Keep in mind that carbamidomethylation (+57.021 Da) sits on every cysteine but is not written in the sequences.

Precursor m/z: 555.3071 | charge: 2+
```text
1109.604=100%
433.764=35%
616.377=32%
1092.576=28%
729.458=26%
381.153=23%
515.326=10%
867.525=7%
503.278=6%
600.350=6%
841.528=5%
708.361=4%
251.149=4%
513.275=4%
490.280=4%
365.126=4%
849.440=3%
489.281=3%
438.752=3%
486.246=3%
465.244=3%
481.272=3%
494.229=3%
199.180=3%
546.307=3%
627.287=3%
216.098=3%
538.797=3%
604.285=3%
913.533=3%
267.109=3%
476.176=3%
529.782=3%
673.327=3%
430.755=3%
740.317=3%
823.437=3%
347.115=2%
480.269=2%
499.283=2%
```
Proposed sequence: NEHITLINR
Assignment confidence: 99%
Runners-up: -
Mods: none
Elemental formula: C47H80N16O15
Share of listed intensity explained: 66%
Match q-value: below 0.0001
Protein match: Glutamyl-tRNA reductase 1 (hemA1, A5FLE3)
Protein positions: 211-219
Organism: Flavobacterium johnsoniae
Measured neutral mass: 1108.600 Da
Ion assignments:
precursor	1109.60
y7++	433.76
y5	616.38
y6	729.46
b3	381.15
y4	515.33
b6	708.36
y8-H2O++	489.28
b4	494.23
precursor-H2O++	546.31
a2	216.10

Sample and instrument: The sample was taken from Flavobacterium johnsoniae. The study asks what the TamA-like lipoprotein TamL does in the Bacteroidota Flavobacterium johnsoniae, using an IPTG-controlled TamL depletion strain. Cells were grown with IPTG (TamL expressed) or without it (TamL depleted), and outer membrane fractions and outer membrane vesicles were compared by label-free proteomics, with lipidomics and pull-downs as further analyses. Recorded for this sample: medium: CYE medium. Peptides were produced with trypsin as the protease. Data were collected on timsTOF Pro.